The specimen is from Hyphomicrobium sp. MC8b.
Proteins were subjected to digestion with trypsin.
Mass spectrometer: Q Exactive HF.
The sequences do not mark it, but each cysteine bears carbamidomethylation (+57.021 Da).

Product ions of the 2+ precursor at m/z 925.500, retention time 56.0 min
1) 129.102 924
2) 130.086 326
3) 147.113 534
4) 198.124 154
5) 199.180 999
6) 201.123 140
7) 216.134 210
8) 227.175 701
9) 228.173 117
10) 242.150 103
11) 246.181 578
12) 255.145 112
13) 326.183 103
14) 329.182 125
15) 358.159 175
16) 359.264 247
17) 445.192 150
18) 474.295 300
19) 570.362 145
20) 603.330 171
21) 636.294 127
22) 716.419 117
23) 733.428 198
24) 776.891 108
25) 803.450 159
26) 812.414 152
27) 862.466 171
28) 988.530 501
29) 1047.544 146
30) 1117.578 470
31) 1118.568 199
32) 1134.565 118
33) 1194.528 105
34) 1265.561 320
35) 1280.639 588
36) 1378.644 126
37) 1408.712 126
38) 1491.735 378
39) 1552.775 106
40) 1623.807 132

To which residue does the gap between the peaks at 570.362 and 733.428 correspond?
For a gap of 163.066, the match is tyrosine (Y), with residue mass 163.063.

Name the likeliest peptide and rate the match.
LLAGSKYEGQSLEDIVK [almost certain, 99%]

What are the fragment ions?
129.102 -> y1-H2O; 130.086 -> y1-NH3; 147.113 -> y1; 198.124 -> SK-H2O internal; 199.180 -> a2; 201.123 -> SL internal; 216.134 -> SK internal; 227.175 -> b2; 242.150 -> LAG internal; 246.181 -> y2; 329.182 -> QSL internal; 358.159 -> LED internal; 359.264 -> y3; 445.192 -> SLED internal; 474.295 -> y4; 570.362 -> b6; 603.330 -> y5; 716.419 -> y6; 733.428 -> b7; 776.891 -> y14²⁺; 803.450 -> y7; 812.414 -> y15²⁺; 862.466 -> b8; 988.530 -> y9; 1047.544 -> b10; 1117.578 -> y10; 1134.565 -> b11; 1280.639 -> y11; 1408.712 -> y12; 1491.735 -> b14; 1552.775 -> y14; 1623.807 -> y15

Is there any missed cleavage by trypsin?
1, namely after K6.